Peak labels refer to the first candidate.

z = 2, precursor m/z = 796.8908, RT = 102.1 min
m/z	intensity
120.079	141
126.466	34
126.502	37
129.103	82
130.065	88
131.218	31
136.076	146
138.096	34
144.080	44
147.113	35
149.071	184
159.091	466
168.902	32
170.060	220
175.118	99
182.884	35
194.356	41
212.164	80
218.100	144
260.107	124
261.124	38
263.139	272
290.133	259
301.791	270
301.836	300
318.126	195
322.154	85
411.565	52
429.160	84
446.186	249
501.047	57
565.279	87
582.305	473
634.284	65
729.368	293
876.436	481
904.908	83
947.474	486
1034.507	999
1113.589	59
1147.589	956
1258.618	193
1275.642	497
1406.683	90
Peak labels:
- y1 +R, 175.12
- y4 +PFY, 582.31
- y5 +F, 729.37
- y6 +F, 876.44
- y7 +A, 947.47
- y8 +S, 1034.51
- y9 +L, 1147.59
- y10 +Q, 1275.64
- y11 +M, 1406.68
- b2 +WM, 318.13
- b3 +Q, 446.19
- y4-NH3, 565.28
- y10-NH3, 1258.62
- b3-NH3, 429.16
- a2, 290.13
- int. MQ, 260.11
- imm F, 120.08
- imm Y, 136.08
- imm W, 159.09
Matches:
1) WMQLSAFFPFYR	0.99
Mods: none; Calculated mass: 1591.7646 Da; Organism: Sordaria macrospora; Order not fixed by the main ion series: P9-Y11

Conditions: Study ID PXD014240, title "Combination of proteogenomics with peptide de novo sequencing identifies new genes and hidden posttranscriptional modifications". The sample was prepared from Sordaria macrospora. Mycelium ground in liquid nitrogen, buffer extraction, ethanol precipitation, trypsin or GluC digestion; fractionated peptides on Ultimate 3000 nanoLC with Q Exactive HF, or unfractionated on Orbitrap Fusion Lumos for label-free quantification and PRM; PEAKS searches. Recorded for this sample: strain: R19027 (wild type); genotype: wild type; genome: PRJNA391581; material: mycelium; time: 7 days; medium: BMM liquid medium; method: trypsin digestion, pH 8. Proteolytic enzyme: trypsin.